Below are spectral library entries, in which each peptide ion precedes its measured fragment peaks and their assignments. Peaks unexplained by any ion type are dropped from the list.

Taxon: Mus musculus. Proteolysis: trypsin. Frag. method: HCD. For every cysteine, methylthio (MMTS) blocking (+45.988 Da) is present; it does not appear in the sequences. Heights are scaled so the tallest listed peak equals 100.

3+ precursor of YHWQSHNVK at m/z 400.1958
84.081 : 57 [immonium K-NH3]; 110.072 : 55 [immonium H];
129.102 : 100 [y1-H2O]; 130.086 : 31 [y1-NH3];
136.076 : 89 [immonium Y]; 147.113 : 49 [y1];
159.092 : 24 [immonium W]; 273.134 : 18 [a2];
301.130 : 47 [b2]; 324.145 : 11 [internal HW];
345.842 : 58 [y8^3]; 360.224 : 8 [y3];
441.217 : 18 [y7-NH3^2]; 449.731 : 10 [y7^2];
477.206 : 9 [b7^2]; 497.283 : 10 [y4];
518.256 : 18 [y8^2]; 584.316 : 13 [y5];
712.372 : 10 [y6]
Reliability: 99%

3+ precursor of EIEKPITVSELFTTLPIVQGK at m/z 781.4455
147.113 : 7 [y1]; 201.123 : 7 [internal TV];
204.134 : 7 [y2]; 211.144 : 11 [internal PI];
215.139 : 9 [a2]; 217.082 : 10 [internal SE];
243.133 : 9 [b2]; 315.166 : 10 [y3-NH3];
330.166 : 9 [internal SEL]; 332.192 : 13 [y3];
431.261 : 18 [y4]; 438.271 : 10 [internal PIVQ];
554.796 : 12 [b10-H2O^2]; 563.804 : 13 [b10^2];
641.398 : 100 [y6]; 692.395 : 7 [b6-H2O];
754.484 : 19 [y7]; 855.531 : 26 [y8];
910.525 : 9 [b8]; 956.576 : 34 [y9];
997.555 : 9 [b9]; 1103.648 : 23 [y10];
1108.588 : 10 [b10-H2O]; 1126.595 : 32 [b10];
1239.681 : 16 [b11]
Reliability: 99%

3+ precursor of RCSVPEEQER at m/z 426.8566
175.119 : 45 [y1]; 199.108 : 19 [internal PE-CO];
227.102 : 18 [internal PE]; 304.161 : 10 [y2];
365.143 : 17 [a3]; 375.127 : 10 [b3-H2O];
385.178 : 17 [y6-H2O^2]; 393.137 : 62 [b3];
394.183 : 48 [y6^2]; 432.220 : 22 [y3];
464.211 : 80 [a4]; 492.206 : 100 [b4];
561.263 : 56 [y4]; 672.295 : 21 [y5-H2O];
690.305 : 63 [y5]; 718.300 : 11 [b6];
787.357 : 44 [y6]
Reliability: 99%